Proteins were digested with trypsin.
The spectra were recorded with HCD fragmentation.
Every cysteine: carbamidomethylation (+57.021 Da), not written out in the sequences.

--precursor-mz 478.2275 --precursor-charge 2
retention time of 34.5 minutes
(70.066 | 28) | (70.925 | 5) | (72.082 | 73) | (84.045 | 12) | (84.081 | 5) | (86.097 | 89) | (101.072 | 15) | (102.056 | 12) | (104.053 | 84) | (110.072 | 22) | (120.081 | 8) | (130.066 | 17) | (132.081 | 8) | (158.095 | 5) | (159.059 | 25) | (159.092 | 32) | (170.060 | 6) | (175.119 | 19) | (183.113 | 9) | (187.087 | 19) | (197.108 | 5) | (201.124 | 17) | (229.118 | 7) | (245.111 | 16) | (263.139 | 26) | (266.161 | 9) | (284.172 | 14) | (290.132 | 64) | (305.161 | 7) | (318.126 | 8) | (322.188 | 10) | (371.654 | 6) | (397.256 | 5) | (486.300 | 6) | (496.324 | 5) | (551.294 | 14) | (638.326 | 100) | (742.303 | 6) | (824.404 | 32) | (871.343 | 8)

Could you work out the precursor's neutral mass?
The expression (m/z − 1.00728) × 2 evaluates to 954.440 Da.

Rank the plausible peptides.
MWSTQFR
Probability: 99%

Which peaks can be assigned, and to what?
84.045,imm(Q-NH3)
101.072,imm(Q)
104.053,imm(M)
120.081,imm(F)
158.095,y1-NH3+
159.092,imm(W)
175.119,y1+
290.132,a2+
305.161,y2-NH3+
318.126,b2+
322.188,y2+
551.294,y4+
638.326,y5+
824.404,y6+

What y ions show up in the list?
y1, y2, y4, y5 and y6.

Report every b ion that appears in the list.
b2.

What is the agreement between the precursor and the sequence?
Using the theoretical m/z of 478.2264, one obtains an error of +2.4 ppm.